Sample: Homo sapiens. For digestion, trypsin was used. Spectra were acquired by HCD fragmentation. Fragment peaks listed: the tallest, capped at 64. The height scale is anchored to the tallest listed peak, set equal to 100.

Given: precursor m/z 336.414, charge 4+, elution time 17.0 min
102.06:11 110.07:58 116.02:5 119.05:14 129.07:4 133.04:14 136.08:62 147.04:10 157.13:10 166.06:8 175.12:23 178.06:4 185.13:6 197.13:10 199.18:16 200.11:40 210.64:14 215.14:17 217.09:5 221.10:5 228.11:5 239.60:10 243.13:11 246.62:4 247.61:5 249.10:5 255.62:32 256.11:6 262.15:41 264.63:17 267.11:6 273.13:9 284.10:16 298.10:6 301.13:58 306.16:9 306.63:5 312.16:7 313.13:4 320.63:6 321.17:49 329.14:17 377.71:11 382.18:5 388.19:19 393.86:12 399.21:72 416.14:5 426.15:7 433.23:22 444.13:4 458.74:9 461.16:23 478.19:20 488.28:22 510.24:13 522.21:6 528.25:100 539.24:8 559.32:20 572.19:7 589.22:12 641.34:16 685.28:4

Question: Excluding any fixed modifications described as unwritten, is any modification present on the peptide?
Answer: The answer is yes: carbamidomethylation on C3.

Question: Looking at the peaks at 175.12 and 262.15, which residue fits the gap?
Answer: That is a gap of 87.03, so it matches serine (S) (residue mass 87.03).

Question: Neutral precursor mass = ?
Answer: From (m/z − 1.00728) × 4 we get 1341.627 Da.

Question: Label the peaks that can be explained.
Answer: y1 +R at 175.12, y2 +S at 262.15, y3 +H at 399.21, y3++ at 200.11, y4 +E at 528.25, y4++ at 264.63, y5 +I at 641.34, y5++ at 321.17, y6++ +L at 377.71, y9+++ +HC[Carbamidomethyl]Q at 393.86, b2 +YH at 301.13, b3 +C[Carbamidomethyl] at 461.16, b4 +Q at 589.22, y3-NH3 at 382.18, y4-H2O at 510.24, y4-H2O++ at 255.62, y5-H2O++ at 312.16, y7-NH3++ at 433.23, b4-NH3 at 572.19, b5-NH3 at 685.28, a2 at 273.13, int IE-CO at 215.14, int IE at 243.13, int EH-H2O at 249.10, int EH at 267.11, int HC[Carbamidomethyl] at 298.10, int HC[Carbamidomethyl]Q at 426.15, int HC[Carbamidomethyl]QL at 539.24, imm(E) at 102.06, imm(H) at 110.07, imm(C(cam)) at 133.04, imm(Y) at 136.08

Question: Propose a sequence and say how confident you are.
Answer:
- YHC[Carbamidomethyl]QLIEHSR (confident, 99%)

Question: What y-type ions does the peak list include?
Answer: y1, y2, y3, y4, y5, y6 and y9.

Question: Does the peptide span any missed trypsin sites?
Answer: There are none.

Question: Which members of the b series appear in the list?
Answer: b2, b3 and b4.

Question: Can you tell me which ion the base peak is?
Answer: The peak at m/z 528.25 is assigned to y4, which represents the last 4 residues (EHSR), charge 1+.